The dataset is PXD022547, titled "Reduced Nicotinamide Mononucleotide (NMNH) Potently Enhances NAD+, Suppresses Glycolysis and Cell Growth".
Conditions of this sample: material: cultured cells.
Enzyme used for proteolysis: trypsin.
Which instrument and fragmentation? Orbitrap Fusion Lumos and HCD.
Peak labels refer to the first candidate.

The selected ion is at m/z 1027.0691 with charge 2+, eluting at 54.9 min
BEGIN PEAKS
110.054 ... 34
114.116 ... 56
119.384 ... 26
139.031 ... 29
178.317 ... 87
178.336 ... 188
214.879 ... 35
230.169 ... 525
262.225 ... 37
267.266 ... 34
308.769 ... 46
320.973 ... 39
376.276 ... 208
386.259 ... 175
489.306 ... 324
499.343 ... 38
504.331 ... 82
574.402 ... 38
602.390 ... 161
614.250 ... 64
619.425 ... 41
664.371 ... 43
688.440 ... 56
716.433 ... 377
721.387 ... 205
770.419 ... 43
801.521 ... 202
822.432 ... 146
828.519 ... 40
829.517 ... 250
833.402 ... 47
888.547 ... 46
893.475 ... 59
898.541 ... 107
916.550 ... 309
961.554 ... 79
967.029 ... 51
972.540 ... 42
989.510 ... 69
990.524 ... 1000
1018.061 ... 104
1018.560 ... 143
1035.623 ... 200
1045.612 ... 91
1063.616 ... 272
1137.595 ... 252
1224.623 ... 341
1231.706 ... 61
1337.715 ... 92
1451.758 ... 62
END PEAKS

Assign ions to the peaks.
* 376.276 = y1 +K[+229.1629]
* 504.331 = y2 +Q
* 664.371 = y3 +C[+57.0215]
* 721.387 = y4 +G
* 822.432 = y5 +T
* 893.475 = y6 +A
* 990.524 = y7 +P
* 1137.595 = y8 +F
* 1224.623 = y9 +S
* 1337.715 = y10 +I
* 1451.758 = y11 +N
* 961.554 = y13²⁺ +K[+229.1629]L
* 489.306 = b2 +MK[+229.1629]
* 602.390 = b3 +L
* 716.433 = b4 +N
* 829.517 = b5 +I
* 916.550 = b6 +S
* 1063.616 = b7 +F
* 1231.706 = b9 +PA
* 898.541 = b6-H2O
* 1045.612 = b7-H2O
* 688.440 = a4
* 801.521 = a5
* 1035.623 = a7
* 1018.061 = parent-H2O²⁺
* 1018.560 = parent-NH3²⁺
* 230.169 = tag ion

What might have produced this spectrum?
1. MK[+229.1629]LNISFPATGC[+57.0215]QK[+229.1629] [99%]

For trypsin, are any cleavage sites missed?
Missed after K2; count 1.

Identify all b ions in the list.
b2, b3, b4, b5, b6, b7 and b9.

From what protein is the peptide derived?
Small ribosomal subunit protein eS6 (RPS6, P62753), residues 1 to 14.